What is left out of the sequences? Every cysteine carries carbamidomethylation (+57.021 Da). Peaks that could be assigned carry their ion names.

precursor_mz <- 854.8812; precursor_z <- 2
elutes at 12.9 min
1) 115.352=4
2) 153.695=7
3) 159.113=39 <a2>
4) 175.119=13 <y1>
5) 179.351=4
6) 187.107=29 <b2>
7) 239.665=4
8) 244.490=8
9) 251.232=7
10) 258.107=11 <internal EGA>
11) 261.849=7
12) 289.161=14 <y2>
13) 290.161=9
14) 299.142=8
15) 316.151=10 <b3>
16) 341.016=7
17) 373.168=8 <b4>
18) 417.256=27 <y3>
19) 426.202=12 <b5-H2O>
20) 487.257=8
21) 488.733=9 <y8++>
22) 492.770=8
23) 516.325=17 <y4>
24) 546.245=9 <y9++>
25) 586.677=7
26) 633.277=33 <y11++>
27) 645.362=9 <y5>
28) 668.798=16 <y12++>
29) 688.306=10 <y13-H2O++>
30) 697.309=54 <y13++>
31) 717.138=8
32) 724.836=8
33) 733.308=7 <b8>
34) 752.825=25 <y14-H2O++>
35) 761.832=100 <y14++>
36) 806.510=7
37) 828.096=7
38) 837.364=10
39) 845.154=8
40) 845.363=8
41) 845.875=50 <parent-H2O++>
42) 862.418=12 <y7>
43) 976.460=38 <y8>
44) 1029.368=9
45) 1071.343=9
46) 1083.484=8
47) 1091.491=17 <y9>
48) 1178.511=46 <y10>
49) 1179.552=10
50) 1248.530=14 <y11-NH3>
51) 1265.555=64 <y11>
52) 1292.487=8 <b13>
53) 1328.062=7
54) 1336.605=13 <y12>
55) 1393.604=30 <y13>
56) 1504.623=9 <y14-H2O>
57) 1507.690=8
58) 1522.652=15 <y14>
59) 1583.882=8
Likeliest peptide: SVEGASSDNGCEVKNR, probability 99%
Mods: only the fixed ones | Elemental formula: C65H109N23O29S | Calculated mass: 1707.7482 Da | Error: -0.2 ppm | Cleavages seen: 13 of 15 | Measured neutral mass: 1707.748 Da

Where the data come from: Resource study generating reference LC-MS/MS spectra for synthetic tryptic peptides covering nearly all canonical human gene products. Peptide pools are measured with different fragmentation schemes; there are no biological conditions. Recorded for this sample: run type: standard. Fragmentation method: HCD. Origin: chemical peptide synthesis.